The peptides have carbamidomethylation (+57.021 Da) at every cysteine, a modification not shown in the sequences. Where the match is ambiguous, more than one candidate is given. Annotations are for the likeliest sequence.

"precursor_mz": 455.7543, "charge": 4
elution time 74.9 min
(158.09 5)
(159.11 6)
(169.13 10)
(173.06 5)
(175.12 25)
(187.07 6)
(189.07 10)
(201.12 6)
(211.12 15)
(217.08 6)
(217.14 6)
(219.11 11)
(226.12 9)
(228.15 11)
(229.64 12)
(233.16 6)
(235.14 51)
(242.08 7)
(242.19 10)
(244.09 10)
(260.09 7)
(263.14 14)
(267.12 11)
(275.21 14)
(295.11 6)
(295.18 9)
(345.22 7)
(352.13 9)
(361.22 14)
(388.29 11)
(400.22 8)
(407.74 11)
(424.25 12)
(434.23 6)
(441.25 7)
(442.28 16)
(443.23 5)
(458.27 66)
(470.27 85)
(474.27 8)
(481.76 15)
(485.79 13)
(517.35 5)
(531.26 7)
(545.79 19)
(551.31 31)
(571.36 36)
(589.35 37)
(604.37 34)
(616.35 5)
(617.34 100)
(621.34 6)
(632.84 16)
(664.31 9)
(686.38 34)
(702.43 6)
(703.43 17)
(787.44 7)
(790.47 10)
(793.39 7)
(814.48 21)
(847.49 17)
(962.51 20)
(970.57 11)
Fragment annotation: 617.34 [b5], 470.27 [b4], 589.35 [a5], 604.37 [y5], 962.51 [y9], 545.79 [y11++], 703.43 [y6], 847.49 [y8], 442.28 [a4], 481.76 [y9++], 211.12 [b2-NH3], 275.21 [y2], 424.25 [y8++], 228.15 [b2], 388.29 [y3], 244.09 [GAD internal], 790.47 [y7], 260.09 [DGS internal], 787.44 [b7], 242.08 [DGS-H2O internal]
Proposed sequence: ARIEFIGADGSVSELKK, 99%
Modifications: none
Chemical formula: C80H134N22O26
Monoisotopic mass: 1818.9840 Da
Precursor error: +2.3 ppm
Explained intensity: 45%
Protein match: Isocitrate dehydrogenase [NADP] (icd, Q5LKR6)
Location: 201-217
Taxon: Ruegeria pomeroyi
Neutral mass: 1818.988 Da
Order not shown by the fragments: A1-R2, I3-E4, S13-E14
Probably mixed in: VYMGVKDIPSVR [z=3] - 175.12 [y1], 263.14 [b2], 361.22 [y3], 458.27 [y4], 571.36 [y5], 686.38 [y6], 793.39 [b7], 814.48 [y7], 970.57 [y9]

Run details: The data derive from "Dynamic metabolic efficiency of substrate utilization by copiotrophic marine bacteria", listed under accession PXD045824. The study's record names Alteromonas macleodii and Ruegeria pomeroyi DSS-3. Recorded for this sample: strain: DSS-3; material: cells; medium: glucose + acetate. enzyme=trypsin. MS used: Orbitrap Fusion.